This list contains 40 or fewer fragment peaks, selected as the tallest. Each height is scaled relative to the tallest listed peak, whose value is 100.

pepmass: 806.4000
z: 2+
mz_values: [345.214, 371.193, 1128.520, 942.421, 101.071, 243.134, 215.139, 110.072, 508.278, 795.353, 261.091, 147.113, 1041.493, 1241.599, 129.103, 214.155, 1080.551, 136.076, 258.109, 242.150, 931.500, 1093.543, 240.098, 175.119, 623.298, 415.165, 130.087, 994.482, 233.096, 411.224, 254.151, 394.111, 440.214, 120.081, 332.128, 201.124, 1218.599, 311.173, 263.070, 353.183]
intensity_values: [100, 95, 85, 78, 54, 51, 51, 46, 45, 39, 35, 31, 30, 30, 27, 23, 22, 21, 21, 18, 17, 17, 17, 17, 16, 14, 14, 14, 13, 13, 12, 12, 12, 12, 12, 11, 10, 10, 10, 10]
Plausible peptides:
  MEATVNAAALAQMYK	0.90
Mods: none
Formula: C69H114N18O22S2
Monoisotopic mass: 1610.7796 Da
Mass error: +3.6 ppm
Intensity explained: 22%
Bond coverage: 4 of 14
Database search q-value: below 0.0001
Residues the ladder does not order: M1-E2, T4-V5, N6-Y14
Fragment annotation:
immonium Q: 101.071
y1-H2O+: 129.103
y1-NH3+: 130.087
immonium Y: 136.076
y1+: 147.113
a2+: 233.096
b2+: 261.091
b3+: 332.128
b4-H2O+: 415.165
y5-NH3+: 623.298
y10+: 1080.551

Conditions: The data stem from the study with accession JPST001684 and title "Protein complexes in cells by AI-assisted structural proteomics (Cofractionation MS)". The material is from Bacillus subtilis subsp. subtilis str. 168. Sample details: strain: 168. Cleavage enzyme: trypsin. Instrument for these spectra: Q Exactive.